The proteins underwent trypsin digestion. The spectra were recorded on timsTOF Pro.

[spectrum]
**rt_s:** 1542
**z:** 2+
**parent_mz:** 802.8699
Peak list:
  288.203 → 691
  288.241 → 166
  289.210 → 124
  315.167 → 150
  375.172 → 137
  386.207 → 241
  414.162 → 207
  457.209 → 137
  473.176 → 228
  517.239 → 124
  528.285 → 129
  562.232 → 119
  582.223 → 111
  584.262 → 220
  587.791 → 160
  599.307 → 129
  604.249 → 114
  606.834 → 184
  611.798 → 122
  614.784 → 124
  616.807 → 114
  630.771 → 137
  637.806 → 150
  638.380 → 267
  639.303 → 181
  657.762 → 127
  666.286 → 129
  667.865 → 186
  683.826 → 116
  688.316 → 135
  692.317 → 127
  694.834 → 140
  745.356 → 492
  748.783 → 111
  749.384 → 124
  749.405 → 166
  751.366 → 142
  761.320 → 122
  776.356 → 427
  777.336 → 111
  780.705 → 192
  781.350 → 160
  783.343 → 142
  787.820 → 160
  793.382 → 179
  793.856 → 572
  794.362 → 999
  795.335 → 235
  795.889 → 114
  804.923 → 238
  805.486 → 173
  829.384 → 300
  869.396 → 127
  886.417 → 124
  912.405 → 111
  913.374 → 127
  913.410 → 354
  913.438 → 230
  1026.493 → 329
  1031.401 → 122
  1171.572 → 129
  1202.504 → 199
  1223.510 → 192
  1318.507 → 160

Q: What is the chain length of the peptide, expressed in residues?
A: 14 residues in total.

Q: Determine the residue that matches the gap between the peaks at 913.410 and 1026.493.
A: The step is 113.083; leucine or isoleucine (L/I) has residue mass 113.084 and matches it.

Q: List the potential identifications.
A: DTNTFIHGNSDDIR, probability 0.99

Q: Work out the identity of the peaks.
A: y2 (288.203), y3-NH3 (386.207), b4-H2O (414.162), y8²⁺ (457.209), y11²⁺ (637.806), b6 (692.317), y12²⁺ (694.834), y13²⁺ (745.356), y7 (776.356), precursor-H2O²⁺ (793.856), precursor-NH3²⁺ (794.362), b7 (829.384), b8 (886.417), y8 (913.410), y9 (1026.493), b11 (1202.504)

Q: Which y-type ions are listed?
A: y2, y7, y8, y9, y11, y12 and y13.

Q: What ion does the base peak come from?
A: mz=794.362; ion=precursor-NH3²⁺; description=the whole peptide after loss of ammonia

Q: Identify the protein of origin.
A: Angiogenin-2 (ANG2, P80929), residues 40 to 53.

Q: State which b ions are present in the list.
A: b6, b7, b8 and b11.